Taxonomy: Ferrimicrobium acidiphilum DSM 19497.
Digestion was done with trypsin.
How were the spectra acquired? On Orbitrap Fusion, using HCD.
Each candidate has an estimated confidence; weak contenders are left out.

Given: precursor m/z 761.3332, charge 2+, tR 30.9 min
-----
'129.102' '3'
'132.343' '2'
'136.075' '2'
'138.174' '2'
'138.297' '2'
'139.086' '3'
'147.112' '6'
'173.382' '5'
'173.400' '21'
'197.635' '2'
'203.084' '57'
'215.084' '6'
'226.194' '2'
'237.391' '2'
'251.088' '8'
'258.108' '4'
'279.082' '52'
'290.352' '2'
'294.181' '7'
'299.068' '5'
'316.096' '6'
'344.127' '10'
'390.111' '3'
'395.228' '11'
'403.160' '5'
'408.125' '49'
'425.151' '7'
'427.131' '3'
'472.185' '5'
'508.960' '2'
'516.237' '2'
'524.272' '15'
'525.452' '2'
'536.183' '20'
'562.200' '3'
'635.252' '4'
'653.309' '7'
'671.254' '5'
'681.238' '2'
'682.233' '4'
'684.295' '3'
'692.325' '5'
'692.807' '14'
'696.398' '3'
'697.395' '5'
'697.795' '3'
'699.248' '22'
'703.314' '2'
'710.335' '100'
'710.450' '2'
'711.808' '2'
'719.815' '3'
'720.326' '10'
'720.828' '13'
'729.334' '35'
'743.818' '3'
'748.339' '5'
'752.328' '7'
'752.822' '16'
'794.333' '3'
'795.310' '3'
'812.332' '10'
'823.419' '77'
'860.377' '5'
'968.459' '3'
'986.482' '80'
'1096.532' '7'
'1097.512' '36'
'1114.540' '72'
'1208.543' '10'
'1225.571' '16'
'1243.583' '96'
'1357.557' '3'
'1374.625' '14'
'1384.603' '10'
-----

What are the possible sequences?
{"M(ox)MEQYLGEETFK": "98%"}

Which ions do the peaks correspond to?
y1-H2O 129.10
immonium Y 136.08
y1 147.11
b2-CH4SO 215.08
a2 251.09
EQ internal 258.11
b2 279.08
y2 294.18
b3-CH4SO 344.13
b3-H2O 390.11
y3 395.23
b3 408.13
b4-CH4SO 472.19
y4 524.27
b4 536.18
b5-CH4SO 635.25
y5 653.31
a5 671.25
b5-H2O 681.24
y6-H2O 692.33
b5 699.25
y6 710.34
precursor-CH4SO++ 729.33
precursor-H2O++ 752.33
precursor-NH3++ 752.82
b6-NH3 795.31
b6 812.33
y7 823.42
y8 986.48
y9-H2O 1096.53
y9-NH3 1097.51
y9 1114.54
y10-H2O 1225.57
y10 1243.58
y11 1374.63

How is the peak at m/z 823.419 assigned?
You are looking at y7 at m/z 823.419, which corresponds to the last 7 residues (LGEETFK), charge 1+.

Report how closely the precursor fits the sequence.
Computed m/z 761.3336, giving -0.6 ppm error.

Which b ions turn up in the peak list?
b2, b3, b4, b5 and b6.